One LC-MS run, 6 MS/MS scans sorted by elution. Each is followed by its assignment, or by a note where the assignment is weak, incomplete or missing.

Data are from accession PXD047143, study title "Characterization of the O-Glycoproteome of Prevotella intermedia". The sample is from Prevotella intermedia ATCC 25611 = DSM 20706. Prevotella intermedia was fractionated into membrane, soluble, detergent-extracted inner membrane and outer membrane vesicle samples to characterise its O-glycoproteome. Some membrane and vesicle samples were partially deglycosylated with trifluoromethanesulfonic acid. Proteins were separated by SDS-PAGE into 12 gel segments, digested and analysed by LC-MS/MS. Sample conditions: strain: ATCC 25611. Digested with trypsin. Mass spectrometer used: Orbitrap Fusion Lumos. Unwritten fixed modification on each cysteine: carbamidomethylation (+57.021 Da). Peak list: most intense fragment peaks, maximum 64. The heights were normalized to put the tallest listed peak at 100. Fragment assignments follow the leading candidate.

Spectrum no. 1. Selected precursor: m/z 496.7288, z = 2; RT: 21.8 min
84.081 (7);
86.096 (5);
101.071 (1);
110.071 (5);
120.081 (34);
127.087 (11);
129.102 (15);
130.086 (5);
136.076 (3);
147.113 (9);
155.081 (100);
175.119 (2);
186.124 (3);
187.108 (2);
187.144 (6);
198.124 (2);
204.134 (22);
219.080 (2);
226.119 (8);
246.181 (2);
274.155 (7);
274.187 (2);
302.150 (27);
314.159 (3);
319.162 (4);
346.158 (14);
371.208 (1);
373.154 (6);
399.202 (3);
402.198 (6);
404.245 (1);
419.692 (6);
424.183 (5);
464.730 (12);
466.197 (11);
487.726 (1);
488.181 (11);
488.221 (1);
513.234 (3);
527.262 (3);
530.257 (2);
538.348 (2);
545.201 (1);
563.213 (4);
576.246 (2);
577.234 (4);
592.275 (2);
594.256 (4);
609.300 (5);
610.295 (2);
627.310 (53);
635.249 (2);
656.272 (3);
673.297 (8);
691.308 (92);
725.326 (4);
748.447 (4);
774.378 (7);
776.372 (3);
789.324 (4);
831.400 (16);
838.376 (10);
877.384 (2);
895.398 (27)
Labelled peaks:
ion	m/z
y1 +K	147.113
y2 +G	204.134
y3 +D	319.162
y4 +M[+15.9949]	466.197
y5 +Q	594.256
y6 +P	691.308
y6++	346.158
y7 +F	838.376
y7++	419.692
y8 +G	895.398
b2 +PG	155.081
b3 +F	302.150
b4 +P	399.202
b5 +Q	527.262
b7 +M[+15.9949]D	789.324
y1-H2O	129.102
y1-NH3	130.086
y2-H2O	186.124
y2-NH3	187.108
y4-CH4SO	402.198
y5-CH4SO	530.257
y5-H2O	576.246
y5-NH3	577.234
y6-CH4SO	627.310
y6-H2O	673.297
y6-CH4SO++	314.159
y7-CH4SO	774.378
y8-CH4SO	831.400
y8-H2O	877.384
b6-CH4SO	610.295
b7-CH4SO	725.326
a2	127.087
a3	274.155
a4	371.208
p-CH4SO++	464.730
p-H2O++	487.726
p-NH3++	488.221
PQ-CO internal	198.124
PQ internal	226.119
PQM[+15.9949] internal	373.154
PQM[+15.9949]D internal	488.181
PQM[+15.9949]DG internal	545.201
imm K-NH3	84.081
imm Q	101.071
imm F	120.081
Peptide call: PGFPQM[+15.9949]DGK
Certainty: 0.99
Chemical formula: C43H65N11O14S; Bond coverage: 8 of 8; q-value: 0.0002; Observed mass: 991.443 Da

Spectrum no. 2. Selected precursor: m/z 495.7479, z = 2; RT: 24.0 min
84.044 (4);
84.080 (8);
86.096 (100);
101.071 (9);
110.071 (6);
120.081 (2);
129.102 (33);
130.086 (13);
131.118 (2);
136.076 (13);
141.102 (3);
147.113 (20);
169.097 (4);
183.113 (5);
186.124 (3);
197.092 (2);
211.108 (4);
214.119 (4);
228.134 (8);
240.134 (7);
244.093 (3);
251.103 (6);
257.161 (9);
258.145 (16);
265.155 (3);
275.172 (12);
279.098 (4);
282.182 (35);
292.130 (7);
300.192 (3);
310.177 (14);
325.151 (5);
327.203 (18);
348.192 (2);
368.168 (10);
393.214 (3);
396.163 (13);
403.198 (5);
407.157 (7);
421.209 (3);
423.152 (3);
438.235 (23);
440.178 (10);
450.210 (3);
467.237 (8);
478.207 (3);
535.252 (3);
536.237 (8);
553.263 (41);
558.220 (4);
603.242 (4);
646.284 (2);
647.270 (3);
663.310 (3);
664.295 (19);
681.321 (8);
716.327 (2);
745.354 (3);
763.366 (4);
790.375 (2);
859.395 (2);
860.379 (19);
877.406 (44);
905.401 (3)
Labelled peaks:
ion	m/z
y1 +K	147.113
y2 +Q	275.172
y5 +Q[-17.0265]DY	664.295
y6 +V	763.366
y7 +N	877.406
b2 +IN	228.134
b3 +V	327.203
b4 +Q[-17.0265]	438.235
b5 +D	553.263
b6 +Y	716.327
y1-H2O	129.102
y1-NH3	130.086
y2-H2O	257.161
y2-NH3	258.145
y5-H2O	646.284
y5-NH3	647.270
y6-H2O	745.354
y7-H2O	859.395
y7-NH3	860.379
b2-NH3	211.108
b3-NH3	310.177
b4-NH3	421.209
b5-H2O	535.252
b5-NH3	536.237
NV-CO internal	186.124
NV internal	214.119
DY-CO internal	251.103
DY internal	279.098
YQ internal	292.130
NVQ[-17.0265] internal	325.151
DYQ internal	407.157
NVQ[-17.0265]D internal	440.178
imm Q-NH3	84.044
imm K-NH3	84.080
imm L/I	86.096
imm Q	101.071
imm Y	136.076
Peptide call: INVQ[-17.0265]DYQK
Certainty: 0.70
Observed mass: 989.481 Da

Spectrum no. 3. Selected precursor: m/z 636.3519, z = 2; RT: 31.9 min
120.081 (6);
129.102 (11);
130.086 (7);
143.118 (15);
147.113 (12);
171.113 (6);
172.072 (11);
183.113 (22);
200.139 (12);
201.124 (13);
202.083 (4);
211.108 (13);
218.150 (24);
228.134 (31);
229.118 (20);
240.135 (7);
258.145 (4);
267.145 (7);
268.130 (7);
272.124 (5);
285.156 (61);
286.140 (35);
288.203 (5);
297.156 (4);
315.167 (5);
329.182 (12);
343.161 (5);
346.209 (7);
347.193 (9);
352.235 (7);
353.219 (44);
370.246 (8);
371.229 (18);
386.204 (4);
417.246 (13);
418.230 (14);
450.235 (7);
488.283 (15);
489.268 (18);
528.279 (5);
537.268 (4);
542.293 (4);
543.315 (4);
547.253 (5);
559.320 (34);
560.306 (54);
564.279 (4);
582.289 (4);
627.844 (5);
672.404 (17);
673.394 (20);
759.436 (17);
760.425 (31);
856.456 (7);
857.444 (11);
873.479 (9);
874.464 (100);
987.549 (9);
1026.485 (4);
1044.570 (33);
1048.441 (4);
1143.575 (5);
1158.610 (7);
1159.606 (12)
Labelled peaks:
ion	m/z
y1 +K	147.113
y2 +A	218.150
y3 +Q	346.209
y4 +A	417.246
y5 +A	488.283
y6 +A	559.320
y7 +I	672.404
y8 +S	759.436
y9 +N[+0.9840]	874.464
y10 +L	987.549
y11 +G	1044.570
y12 +N	1158.610
b2 +LN	228.134
b3 +G	285.156
y1-H2O	129.102
y1-NH3	130.086
y2-NH3	201.124
y3-NH3	329.182
y6-NH3	542.293
y9-H2O	856.456
y9-NH3	857.444
b2-NH3	211.108
b3-H2O	267.145
b3-NH3	268.130
b6-H2O	582.289
a2	200.139
p-NH3++	627.844
GL-CO internal	143.118
GL internal	171.113
NG internal	172.072
LN[+0.9840] internal	229.118
GLN[+0.9840] internal	286.140
Peptide call: LNGLN[+0.9840]SIAAAQAK
Certainty: 0.90
Could also be: LNGLNSIAAAQ[+0.9840]AK (0.10)
Chemical formula: C54H94N16O19; Bond coverage: 12 of 12; Observed mass: 1270.689 Da

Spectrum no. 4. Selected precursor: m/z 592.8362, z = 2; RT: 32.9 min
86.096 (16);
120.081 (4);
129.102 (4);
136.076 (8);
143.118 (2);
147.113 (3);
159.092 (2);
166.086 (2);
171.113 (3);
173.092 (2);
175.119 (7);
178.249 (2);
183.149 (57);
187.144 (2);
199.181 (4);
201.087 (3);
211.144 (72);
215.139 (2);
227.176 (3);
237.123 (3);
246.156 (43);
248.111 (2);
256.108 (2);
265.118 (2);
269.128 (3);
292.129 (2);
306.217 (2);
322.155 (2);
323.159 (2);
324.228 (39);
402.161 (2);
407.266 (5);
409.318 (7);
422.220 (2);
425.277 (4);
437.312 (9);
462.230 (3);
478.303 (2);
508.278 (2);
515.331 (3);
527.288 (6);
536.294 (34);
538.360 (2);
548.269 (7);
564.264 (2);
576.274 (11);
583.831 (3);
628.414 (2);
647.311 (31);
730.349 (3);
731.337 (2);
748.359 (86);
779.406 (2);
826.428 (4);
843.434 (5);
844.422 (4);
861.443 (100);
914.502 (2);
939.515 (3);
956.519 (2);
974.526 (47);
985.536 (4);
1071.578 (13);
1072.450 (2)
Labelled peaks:
ion	m/z
y1 +R	175.119
y2 +A	246.156
y4 +TD	462.230
y5 +N	576.274
y6 +A	647.311
y7 +T	748.359
y8 +L	861.443
y9 +I	974.526
y10 +P	1071.578
y10++	536.294
b2 +LP	211.144
b3 +I	324.228
b4 +L	437.312
b5 +T	538.360
b9	939.515
y7-H2O	730.349
y7-NH3	731.337
y8-H2O	843.434
y8-NH3	844.422
y8-H2O++	422.220
y9-H2O	956.519
y10-H2O++	527.288
b3-H2O	306.217
a2	183.149
a4	409.318
p-H2O++	583.831
TA internal	173.092
LT-CO internal	187.144
IL-CO internal	199.181
LT internal	215.139
IL internal	227.176
ANTD internal	402.161
PILT internal	425.277
imm L/I	86.096
Peptide call: LPILTANTDAR
Certainty: 0.99
Chemical formula: C51H89N15O17; Bond coverage: 9 of 10; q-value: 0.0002; Observed mass: 1183.658 Da

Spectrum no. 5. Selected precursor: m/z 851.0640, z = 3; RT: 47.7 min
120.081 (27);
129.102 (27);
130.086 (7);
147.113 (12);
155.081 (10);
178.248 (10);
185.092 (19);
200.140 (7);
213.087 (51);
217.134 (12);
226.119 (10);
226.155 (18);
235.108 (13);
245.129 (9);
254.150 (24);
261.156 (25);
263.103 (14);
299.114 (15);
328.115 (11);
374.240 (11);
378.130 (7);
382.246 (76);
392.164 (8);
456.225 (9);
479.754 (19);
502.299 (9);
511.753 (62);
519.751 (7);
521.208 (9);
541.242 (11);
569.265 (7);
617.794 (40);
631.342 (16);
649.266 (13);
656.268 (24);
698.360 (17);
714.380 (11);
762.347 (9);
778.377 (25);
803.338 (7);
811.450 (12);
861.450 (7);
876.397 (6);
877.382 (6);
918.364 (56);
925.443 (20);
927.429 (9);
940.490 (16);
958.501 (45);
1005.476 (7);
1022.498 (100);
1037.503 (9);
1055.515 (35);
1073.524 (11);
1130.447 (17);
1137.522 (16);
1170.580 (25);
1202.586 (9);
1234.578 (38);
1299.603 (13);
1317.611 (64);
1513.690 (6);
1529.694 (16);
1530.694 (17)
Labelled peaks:
ion	m/z
y1 +K	147.113
y2 +N	261.156
y3 +L	374.240
y4 +Q	502.299
y5 +E	631.342
y6 +M[+15.9949]	778.377
y7 +F	925.443
y8 +P	1022.498
y8++	511.753
y9 +D	1137.522
y9++	569.265
y10 +P	1234.578
y10++	617.794
b2 +KP	226.155
b4 +GV	382.246
b6 +W[+15.9949]N	698.360
b7 +L	811.450
b8 +E	940.490
b9 +D	1055.515
b10 +F	1202.586
b11 +D	1317.611
b13 +PD	1529.694
y1-H2O	129.102
y1-NH3	130.086
y6-CH4SO	714.380
y7-CH4SO	861.450
y8-CH4SO	958.501
y8-NH3	1005.476
y8-CH4SO++	479.754
y9-CH4SO	1073.524
y10-CH4SO	1170.580
b9-H2O	1037.503
b9-NH3++	519.751
b11-H2O	1299.603
PG internal	155.081
DP-CO internal	185.092
DP internal	213.087
PF-CO internal	217.134
DF-CO internal	235.108
PF internal	245.129
PGV internal	254.150
DF internal	263.103
DPD internal	328.115
DFD internal	378.130
PFM[+15.9949] internal	392.164
PGVW[+15.9949] internal	456.225
PFM[+15.9949]E internal	521.208
PFM[+15.9949]EQ internal	649.266
PFM[+15.9949]EQL internal	762.347
imm F	120.081
b13 isotope	1530.694
Peptide call: KPGVW[+15.9949]NLEDFDPDPFM[+15.9949]EQLNK
Certainty: 0.70
Observed mass: 2550.170 Da

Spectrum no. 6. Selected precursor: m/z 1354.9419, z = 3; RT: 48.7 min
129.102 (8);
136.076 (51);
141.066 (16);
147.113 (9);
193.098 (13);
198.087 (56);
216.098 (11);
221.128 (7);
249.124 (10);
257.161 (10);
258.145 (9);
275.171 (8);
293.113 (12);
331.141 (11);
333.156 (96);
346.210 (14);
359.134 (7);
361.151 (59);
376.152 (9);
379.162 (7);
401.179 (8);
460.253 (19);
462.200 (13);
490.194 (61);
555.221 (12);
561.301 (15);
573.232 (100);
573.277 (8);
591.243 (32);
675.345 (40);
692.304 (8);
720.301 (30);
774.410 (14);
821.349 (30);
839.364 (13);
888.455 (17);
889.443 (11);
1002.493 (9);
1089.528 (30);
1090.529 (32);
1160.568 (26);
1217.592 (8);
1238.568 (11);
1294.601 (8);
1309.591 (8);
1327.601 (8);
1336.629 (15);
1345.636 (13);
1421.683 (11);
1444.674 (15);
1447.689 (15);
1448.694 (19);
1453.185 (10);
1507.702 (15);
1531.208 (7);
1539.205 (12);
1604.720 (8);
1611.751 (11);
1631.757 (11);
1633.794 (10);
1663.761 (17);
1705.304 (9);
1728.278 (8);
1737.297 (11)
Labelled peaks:
ion	m/z
y1 +K	147.113
y2 +Q	275.171
y3 +A	346.210
y4 +N	460.253
y5 +T	561.301
y6 +N	675.345
y7 +V	774.410
y8 +N	888.455
y9 +N	1002.493
y10 +S	1089.528
y11 +A	1160.568
y13 +TW	1447.689
y25++	1453.185
y27++ +GD	1539.205
b2 +[+26.0157]-GG	141.066
b3 +G	198.087
b4 +Y	361.151
b5 +E	490.194
b6 +T	591.243
b8 +FT	839.364
y1-H2O	129.102
y2-H2O	257.161
y2-NH3	258.145
y25-NH3++	1444.674
y30-NH3++	1728.278
b6-H2O	573.232
b7-H2O	720.301
b8-H2O	821.349
a4	333.156
a5	462.200
NT internal	216.098
TF-CO internal	221.128
TF internal	249.124
YE internal	293.113
NTNA internal	401.179
imm Y	136.076
y10 isotope	1090.529
y13 isotope	1448.694
Peptide call: [+26.0157]-GGGYETFTFGDGLM[+15.9949]LSHYAYDKYTWASNNVNTNAQK
Certainty: 0.90
Bond coverage: 20 of 35; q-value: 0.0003; Observed mass: 4061.804 Da